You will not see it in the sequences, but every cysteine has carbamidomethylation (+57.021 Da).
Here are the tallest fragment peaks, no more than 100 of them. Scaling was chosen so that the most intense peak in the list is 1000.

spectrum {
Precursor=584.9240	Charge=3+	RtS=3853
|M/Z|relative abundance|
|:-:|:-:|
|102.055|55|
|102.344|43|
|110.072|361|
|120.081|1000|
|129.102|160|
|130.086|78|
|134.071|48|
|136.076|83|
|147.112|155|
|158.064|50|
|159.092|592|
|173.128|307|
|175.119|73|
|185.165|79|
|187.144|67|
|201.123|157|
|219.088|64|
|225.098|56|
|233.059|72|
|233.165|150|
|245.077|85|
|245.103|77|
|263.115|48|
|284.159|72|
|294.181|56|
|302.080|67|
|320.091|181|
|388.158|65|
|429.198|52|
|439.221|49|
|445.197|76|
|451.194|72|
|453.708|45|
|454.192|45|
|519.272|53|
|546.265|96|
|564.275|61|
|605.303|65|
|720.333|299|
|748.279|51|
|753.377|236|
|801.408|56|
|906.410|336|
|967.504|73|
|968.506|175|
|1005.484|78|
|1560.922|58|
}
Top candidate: DGM(+15.99)ALDEVWDSSHFK [0.99]
Elemental formula: C76H109N19O27S; Protein: Obscurin-like protein 1 (Obsl1, D3YYU8); Species: Mus musculus; Neutral mass: 1751.750 Da
Fragment annotation:
ion	m/z
y1+	147.112
y2+	294.181
y5+	605.303
y6+	720.333
y7+	906.410
y7++	453.708
y8+	1005.484
b3+	320.091
b7+	748.279
y1-H2O+	129.102
y1-NH3+	130.086
y7-NH3++	445.197
b3-H2O+	302.080
int. SH	225.098
int. DE	245.077
int. ALDE	429.198
imm(E)	102.055
imm(H)	110.072
imm(F)	120.081
imm(W)	159.092

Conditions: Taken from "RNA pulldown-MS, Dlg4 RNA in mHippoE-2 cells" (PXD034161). This one is from Mus musculus. The protein sample was treated with trypsin for digestion. MS used: Q Exactive HF.